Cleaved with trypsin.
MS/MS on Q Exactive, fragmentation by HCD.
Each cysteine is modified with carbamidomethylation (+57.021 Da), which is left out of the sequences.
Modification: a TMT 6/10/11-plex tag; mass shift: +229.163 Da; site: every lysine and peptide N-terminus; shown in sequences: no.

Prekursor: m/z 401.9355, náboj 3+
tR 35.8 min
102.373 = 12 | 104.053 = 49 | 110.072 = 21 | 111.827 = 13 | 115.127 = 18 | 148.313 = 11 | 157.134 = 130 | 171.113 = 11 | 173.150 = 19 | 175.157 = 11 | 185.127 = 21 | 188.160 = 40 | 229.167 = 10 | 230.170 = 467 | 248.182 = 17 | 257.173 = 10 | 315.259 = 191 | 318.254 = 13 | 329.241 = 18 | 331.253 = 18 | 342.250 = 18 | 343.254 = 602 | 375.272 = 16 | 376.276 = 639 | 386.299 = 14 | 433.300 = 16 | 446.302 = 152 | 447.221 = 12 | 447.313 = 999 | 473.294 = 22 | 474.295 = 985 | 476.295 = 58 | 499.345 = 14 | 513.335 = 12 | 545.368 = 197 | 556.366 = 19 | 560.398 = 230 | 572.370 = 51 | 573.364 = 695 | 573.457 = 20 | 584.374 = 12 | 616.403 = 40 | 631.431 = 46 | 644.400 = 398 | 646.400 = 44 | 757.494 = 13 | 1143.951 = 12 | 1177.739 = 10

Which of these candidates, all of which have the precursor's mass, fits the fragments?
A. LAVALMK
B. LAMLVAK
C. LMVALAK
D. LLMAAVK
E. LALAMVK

Result: C, LMVALAK. Looking at matched b and y ions, we get 2 for A, 4 for B, 8 for C, 2 for D and 2 for E.

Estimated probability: 99%
Peak identities: y2 = 447.313, b2 = 474.295, b3 = 573.364, y1 = 376.276, b1 = 343.254, tag ion = 230.170, b4 = 644.400, y3 = 560.398, a3 = 545.368, a1 = 315.259, a2 = 446.302, int. AL-CO = 157.134, immonium M = 104.053, y4 = 631.431, a4 = 616.403, int. AL = 185.127, int. VA = 171.113